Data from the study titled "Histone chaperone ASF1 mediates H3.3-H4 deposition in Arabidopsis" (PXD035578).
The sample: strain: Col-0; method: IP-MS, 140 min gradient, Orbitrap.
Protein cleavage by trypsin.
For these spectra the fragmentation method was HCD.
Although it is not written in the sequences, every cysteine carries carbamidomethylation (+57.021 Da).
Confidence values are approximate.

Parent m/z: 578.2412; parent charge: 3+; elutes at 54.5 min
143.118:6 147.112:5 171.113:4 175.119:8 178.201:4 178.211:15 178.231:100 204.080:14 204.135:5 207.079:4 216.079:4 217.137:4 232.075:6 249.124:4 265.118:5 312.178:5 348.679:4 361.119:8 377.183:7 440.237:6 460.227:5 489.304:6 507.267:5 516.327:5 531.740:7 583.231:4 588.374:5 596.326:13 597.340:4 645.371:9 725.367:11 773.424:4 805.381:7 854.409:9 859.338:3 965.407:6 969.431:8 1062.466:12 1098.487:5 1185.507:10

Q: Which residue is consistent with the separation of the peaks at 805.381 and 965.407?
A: The interval measures 160.026 and matches cysteine (C) with carbamidomethylation, residue mass 160.031.

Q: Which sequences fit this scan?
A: CAEYFPCSTHFEGK (prob. 99%)

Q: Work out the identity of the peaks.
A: y1 = 147.112, y2 = 204.135, y7 = 805.381, y8 = 965.407, y9 = 1062.466, y9++ = 531.740, b2 = 232.075, b3 = 361.119, a2 = 204.080
Another precursor seems to contribute: VGIEFSEDEEGVQHR, 3+, precursor 577.60. Ions: y1 = 175.119, y2 = 312.178, y3 = 440.237, y5 = 596.326, y6 = 725.367, y7 = 854.409, y8 = 969.431, y10 = 1185.507